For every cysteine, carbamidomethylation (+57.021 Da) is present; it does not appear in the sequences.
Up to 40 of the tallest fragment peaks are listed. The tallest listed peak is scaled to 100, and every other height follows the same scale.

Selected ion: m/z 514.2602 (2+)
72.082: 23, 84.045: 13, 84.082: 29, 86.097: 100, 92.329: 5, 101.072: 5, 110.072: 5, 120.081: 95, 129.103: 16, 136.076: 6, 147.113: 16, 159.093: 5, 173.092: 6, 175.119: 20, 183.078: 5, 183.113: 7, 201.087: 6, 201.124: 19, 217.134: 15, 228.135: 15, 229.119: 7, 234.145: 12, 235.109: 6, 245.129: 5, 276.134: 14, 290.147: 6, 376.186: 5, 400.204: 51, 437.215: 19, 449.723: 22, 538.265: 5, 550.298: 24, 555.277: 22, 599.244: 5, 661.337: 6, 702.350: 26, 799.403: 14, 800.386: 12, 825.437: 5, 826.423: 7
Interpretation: LDPFSSFSK (prob. 0.99)
Chemical formula: C48H70N10O15
Error: +3.5 ppm
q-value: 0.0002
Precursor neutral mass: 1026.506 Da
Identified fragments: 84.082 is imm(K-NH3) | 86.097 is imm(L/I) | 120.081 is imm(F) | 129.103 is y1-H2O | 147.113 is y1 | 201.124 is a2 | 217.134 is int. PF-CO | 229.119 is b2 | 234.145 is y2 | 235.109 is int. FS | 245.129 is int. PF | 400.204 is y7^2 | 555.277 is y5 | 702.350 is y6 | 799.403 is y7

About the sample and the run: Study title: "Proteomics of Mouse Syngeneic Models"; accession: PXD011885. The sample was obtained from Mus musculus. Ten commonly used mouse syngeneic tumor models were characterised by proteomics, alongside genomics and transcriptomics, to compare them with human tumors for immuno-oncology model selection. Cells grown in vitro and tumors grown in immunocompetent strain-matched mice were split into membrane-enriched and soluble fractions. These runs are membrane fractions, one per model. Peptides were generated by digestion with trypsin. Fragmentation by HCD; spectra measured on Q Exactive.